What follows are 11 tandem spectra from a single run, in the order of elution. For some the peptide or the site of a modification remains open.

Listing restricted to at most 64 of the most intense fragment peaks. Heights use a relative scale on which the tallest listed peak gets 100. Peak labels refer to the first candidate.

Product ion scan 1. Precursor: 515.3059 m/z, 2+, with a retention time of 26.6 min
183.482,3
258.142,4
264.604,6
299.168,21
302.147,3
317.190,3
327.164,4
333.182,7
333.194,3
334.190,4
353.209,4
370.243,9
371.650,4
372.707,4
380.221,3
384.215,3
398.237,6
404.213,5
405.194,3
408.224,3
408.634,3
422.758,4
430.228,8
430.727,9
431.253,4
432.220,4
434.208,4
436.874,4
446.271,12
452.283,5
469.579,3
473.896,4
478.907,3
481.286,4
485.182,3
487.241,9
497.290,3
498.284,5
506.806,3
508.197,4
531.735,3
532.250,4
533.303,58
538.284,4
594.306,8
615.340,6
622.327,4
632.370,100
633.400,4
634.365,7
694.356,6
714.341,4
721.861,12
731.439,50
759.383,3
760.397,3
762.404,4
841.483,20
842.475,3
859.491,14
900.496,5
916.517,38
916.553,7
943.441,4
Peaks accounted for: [(446.271, "y_4"), (533.303, "y_5"), (632.370, "y_6"), (731.439, "y_7"), (859.491, "y_8"), (916.517, "y_9"), (299.168, "b_3"), (398.237, "b_4"), (615.340, "y_6-NH3"), (841.483, "y_8-H2O"), (842.475, "y_8-NH3"), (370.243, "a_4"), (258.142, "internal SLG")]
Likeliest peptide: IGQVVSLGTR - 0.99
Precursor mass error: -0.6 ppm
Intensity explained: 60%
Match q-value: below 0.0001
Neutral mass: 1028.597 Da

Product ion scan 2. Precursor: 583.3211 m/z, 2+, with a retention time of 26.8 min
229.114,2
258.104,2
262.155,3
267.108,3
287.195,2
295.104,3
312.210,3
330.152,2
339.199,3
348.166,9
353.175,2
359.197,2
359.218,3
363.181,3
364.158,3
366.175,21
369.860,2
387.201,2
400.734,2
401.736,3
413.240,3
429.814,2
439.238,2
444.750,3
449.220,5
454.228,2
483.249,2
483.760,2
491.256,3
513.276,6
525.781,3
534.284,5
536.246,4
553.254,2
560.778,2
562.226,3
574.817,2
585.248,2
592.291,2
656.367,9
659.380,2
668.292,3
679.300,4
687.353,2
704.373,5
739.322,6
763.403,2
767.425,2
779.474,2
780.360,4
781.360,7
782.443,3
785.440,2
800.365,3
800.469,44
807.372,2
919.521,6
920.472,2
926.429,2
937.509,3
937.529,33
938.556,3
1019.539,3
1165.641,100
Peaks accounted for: [(800.469, "y_7"), (400.734, "y_7++"), (937.529, "y_8"), (366.175, "b_3"), (704.373, "b_6"), (1019.539, "b_9"), (348.166, "b_3-H2O"), (687.353, "b_6-NH3"), (574.817, "prec-NH3++"), (1165.641, "prec")]
Likeliest peptide: VEHPQLMALK - 0.60
Neutral mass: 1164.628 Da

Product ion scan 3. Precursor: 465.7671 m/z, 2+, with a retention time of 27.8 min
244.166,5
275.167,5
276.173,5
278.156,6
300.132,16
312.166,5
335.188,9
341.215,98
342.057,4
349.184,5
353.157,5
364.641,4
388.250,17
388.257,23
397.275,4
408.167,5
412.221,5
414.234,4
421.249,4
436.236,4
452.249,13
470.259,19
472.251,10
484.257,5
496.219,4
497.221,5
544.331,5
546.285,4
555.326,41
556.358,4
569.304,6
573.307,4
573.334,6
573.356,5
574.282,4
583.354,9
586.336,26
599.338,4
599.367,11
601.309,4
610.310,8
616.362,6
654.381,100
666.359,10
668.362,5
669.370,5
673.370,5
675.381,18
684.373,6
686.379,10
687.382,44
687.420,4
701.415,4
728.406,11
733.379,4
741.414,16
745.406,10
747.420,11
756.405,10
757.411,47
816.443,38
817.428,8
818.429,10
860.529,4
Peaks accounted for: [(244.166, "y_2"), (341.215, "y_3"), (470.259, "y_4"), (583.354, "y_5"), (654.381, "y_6"), (687.382, "b_6"), (452.249, "y_4-H2O"), (669.370, "b_6-H2O")]
Likeliest peptide: LYAIEPPK - 0.98
Precursor mass error: -2.8 ppm
Intensity explained: 36%
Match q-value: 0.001
Neutral mass: 929.520 Da

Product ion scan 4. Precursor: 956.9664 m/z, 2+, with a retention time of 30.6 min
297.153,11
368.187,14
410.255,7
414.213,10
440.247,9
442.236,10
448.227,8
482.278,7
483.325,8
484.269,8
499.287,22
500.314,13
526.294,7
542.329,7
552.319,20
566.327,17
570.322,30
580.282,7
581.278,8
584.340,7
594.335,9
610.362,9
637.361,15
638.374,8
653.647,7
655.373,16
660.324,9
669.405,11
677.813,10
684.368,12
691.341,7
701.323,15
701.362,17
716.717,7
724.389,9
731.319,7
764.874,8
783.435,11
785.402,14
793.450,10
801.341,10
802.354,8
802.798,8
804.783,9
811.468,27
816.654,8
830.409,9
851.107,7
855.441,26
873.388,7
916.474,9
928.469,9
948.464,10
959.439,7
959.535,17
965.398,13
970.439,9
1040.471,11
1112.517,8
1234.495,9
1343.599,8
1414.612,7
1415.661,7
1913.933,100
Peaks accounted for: [(801.341, "y_7"), (1040.471, "y_10"), (1343.599, "y_13"), (1414.612, "y_14"), (499.287, "b_6"), (570.322, "b_7"), (701.362, "b_8"), (297.153, "b_4-H2O"), (368.187, "b_5-H2O"), (552.319, "b_7-H2O"), (855.441, "b_10-H2O"), (542.329, "a_7"), (948.464, "prec-NH3++"), (448.227, "internal PAAHA")]
Likeliest peptide: AAATALAMTAAPAAHAMDEK - 0.80
Neutral mass: 1911.918 Da

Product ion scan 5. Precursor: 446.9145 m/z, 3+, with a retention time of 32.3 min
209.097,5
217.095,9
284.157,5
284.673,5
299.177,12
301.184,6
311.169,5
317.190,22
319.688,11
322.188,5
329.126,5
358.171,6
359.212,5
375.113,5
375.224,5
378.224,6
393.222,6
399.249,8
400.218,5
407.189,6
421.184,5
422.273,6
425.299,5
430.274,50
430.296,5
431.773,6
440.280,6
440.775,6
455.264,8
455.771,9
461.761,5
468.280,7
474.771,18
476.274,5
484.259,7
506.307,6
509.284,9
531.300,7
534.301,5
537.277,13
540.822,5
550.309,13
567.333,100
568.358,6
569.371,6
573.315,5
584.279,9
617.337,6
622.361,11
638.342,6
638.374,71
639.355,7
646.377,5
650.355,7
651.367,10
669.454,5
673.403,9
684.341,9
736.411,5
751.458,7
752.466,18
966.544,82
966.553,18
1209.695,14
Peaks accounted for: [(317.190, "y_3"), (430.274, "y_4"), (567.333, "y_5"), (638.374, "y_6"), (319.688, "y_6++"), (751.458, "y_7"), (455.264, "y_9++"), (966.544, "y_10"), (550.309, "y_5-NH3"), (474.771, "y_10-H2O++"), (322.188, "internal LAH"), (393.222, "internal AHIA")]
Likeliest peptide: AGMIGGTLAHIAAR - 0.99
Precursor mass error: -1.6 ppm
Intensity explained: 51%
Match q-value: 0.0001
Neutral mass: 1337.722 Da

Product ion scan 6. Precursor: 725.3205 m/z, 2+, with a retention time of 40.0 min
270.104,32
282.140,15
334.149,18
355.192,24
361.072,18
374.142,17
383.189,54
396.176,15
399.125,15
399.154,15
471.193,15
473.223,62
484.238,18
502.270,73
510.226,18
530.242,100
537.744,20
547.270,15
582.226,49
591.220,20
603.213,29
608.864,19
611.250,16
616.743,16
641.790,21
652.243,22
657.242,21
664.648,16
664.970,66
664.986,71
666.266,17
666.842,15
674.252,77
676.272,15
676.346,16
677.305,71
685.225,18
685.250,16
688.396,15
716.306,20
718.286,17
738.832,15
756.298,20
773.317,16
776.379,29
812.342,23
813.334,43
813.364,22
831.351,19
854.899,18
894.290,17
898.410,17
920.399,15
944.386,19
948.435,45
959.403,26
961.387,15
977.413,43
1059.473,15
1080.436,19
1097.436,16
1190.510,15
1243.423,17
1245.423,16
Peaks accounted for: [(473.223, "y_4"), (530.242, "y_5"), (677.305, "y_6"), (776.379, "y_7"), (603.213, "b_6"), (674.252, "b_7"), (773.317, "b_8"), (920.399, "b_9"), (977.413, "b_10"), (756.298, "b_8-NH3"), (959.403, "b_10-H2O"), (716.306, "prec-H2O++"), (383.189, "internal GPDL")]
Likeliest peptide: NDMGGQAVFGPDLE - 0.85
Precursor mass error: +1.6 ppm
Intensity explained: 33%
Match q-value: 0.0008
Neutral mass: 1448.626 Da

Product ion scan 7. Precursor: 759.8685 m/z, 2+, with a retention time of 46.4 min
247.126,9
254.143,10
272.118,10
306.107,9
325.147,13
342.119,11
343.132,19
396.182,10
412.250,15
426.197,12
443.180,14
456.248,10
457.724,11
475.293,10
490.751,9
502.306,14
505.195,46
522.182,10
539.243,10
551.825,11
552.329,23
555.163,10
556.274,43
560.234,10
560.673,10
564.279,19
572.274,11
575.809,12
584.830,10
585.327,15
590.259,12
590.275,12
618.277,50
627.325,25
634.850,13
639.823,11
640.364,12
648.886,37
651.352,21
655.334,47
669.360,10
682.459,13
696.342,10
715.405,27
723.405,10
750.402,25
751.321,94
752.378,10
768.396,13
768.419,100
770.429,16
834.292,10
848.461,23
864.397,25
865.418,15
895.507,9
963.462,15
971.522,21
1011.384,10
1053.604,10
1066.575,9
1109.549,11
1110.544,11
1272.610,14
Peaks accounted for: [(247.126, "y_2"), (539.243, "y_4"), (751.321, "y_6"), (864.397, "y_7"), (963.462, "y_8"), (556.274, "b_6"), (655.334, "b_7"), (768.419, "b_8"), (1109.549, "b_11"), (1272.610, "b_12"), (750.402, "b_8-H2O"), (848.461, "b_9-NH3"), (505.195, "internal PDEY"), (618.277, "internal PDEYL"), (1110.544, "b_11 M+1")]
Likeliest peptide: AQLDGAVLPDEYLD - 0.90
Precursor mass error: -1.6 ppm
Intensity explained: 44%
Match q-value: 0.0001
Neutral mass: 1517.722 Da

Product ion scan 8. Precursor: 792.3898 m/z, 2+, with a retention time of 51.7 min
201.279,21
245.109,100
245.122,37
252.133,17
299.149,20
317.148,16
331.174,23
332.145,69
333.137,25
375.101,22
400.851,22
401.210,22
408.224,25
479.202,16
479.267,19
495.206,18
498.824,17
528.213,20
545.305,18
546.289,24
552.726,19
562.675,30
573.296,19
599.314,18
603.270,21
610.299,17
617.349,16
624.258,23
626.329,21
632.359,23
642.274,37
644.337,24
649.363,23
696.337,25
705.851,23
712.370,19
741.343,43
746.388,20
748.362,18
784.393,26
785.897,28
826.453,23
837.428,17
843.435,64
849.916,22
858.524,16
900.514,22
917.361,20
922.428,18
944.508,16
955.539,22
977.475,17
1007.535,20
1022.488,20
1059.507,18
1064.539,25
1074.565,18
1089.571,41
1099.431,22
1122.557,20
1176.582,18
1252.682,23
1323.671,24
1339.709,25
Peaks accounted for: [(245.109, "y_2"), (332.145, "y_3"), (495.206, "y_4"), (642.274, "y_5"), (741.343, "y_6"), (644.337, "b_7"), (843.435, "b_10"), (1089.571, "b_12"), (624.258, "y_5-H2O"), (922.428, "y_9-H2O"), (1122.557, "y_11-H2O"), (626.329, "b_7-H2O")]
Likeliest peptide: AFGPATVGAAVFYSPE - 0.90
Precursor mass error: -1.1 ppm
Intensity explained: 30%
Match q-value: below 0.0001
Neutral mass: 1582.765 Da

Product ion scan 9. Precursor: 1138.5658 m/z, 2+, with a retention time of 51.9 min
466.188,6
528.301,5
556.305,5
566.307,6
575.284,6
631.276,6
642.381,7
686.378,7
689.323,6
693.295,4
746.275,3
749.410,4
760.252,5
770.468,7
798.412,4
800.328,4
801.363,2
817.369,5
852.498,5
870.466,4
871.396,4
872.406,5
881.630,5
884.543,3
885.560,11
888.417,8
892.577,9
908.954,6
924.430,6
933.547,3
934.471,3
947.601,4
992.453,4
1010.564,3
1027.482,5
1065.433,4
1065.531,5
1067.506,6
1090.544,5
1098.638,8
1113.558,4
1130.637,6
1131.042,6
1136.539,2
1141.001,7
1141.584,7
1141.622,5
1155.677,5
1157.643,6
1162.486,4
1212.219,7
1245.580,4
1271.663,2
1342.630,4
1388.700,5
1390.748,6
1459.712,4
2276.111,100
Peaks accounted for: [(749.410, "y_6"), (934.471, "y_9"), (1388.700, "y_15"), (1459.712, "y_16"), (575.284, "b_6"), (689.323, "b_7"), (817.369, "b_9"), (888.417, "b_10"), (1342.630, "b_16"), (1065.531, "y_23-H2O++"), (871.396, "b_10-NH3"), (2276.111, "prec"), (872.406, "b_10-NH3 M+1")]
Likeliest peptide: GAN[Deamidated]AFLNGAAPGGSGVGGAFNLMPK - 0.45 or GANAFLN[Deamidated]GAAPGGSGVGGAFNLMPK - 0.30
Neutral mass: 2275.117 Da

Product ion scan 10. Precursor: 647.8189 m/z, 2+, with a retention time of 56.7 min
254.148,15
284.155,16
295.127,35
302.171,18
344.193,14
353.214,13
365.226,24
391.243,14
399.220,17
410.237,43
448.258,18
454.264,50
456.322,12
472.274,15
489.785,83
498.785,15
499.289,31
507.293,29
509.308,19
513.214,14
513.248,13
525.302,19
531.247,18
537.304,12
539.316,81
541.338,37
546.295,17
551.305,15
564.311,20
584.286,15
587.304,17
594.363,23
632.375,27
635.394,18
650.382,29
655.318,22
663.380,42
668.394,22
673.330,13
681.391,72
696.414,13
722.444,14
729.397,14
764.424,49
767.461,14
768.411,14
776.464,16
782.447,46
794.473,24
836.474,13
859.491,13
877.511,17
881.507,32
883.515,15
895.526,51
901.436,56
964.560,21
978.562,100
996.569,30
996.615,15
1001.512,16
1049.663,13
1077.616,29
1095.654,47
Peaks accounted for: [(295.127, "y_2"), (673.330, "b_8"), (901.436, "b_10"), (513.248, "b_6-H2O"), (584.286, "b_7-H2O"), (655.318, "b_8-H2O"), (768.411, "b_9-H2O")]
Likeliest peptide: AGTLGMAALDVFE - 0.75
Neutral mass: 1293.623 Da

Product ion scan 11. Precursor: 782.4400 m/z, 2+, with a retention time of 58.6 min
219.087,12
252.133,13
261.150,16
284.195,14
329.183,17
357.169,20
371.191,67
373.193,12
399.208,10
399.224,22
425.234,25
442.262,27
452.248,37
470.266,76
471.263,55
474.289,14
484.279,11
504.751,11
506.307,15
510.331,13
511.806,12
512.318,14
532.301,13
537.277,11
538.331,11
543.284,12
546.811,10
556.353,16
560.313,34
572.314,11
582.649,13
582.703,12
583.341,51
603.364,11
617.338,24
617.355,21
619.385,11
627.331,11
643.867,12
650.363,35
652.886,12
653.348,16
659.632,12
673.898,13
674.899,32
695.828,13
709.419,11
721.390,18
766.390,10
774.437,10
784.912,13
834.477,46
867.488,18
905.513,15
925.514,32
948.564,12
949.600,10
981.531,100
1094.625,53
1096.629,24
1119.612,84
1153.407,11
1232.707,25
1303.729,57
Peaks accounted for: [(867.488, "y_8"), (981.531, "y_10"), (1094.625, "y_11"), (371.191, "b_4"), (470.266, "b_5"), (583.341, "b_6"), (1119.612, "b_12"), (560.313, "b_12++"), (1232.707, "b_13"), (1303.729, "b_14"), (452.248, "b_5-H2O"), (442.262, "a_5"), (329.183, "internal LGGT"), (399.224, "internal LADV")]
Likeliest peptide: ALADVLGGTLHALALE - 0.90
Precursor mass error: -0.9 ppm
Intensity explained: 45%
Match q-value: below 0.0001
Neutral mass: 1562.865 Da

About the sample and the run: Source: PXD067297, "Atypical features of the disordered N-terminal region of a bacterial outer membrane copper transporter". Source species: Caulobacter vibrioides NA1000. Experimental condition: strain: NA1000; medium: PYE. Cleaved with trypsin. Source instrument: timsTOF Pro.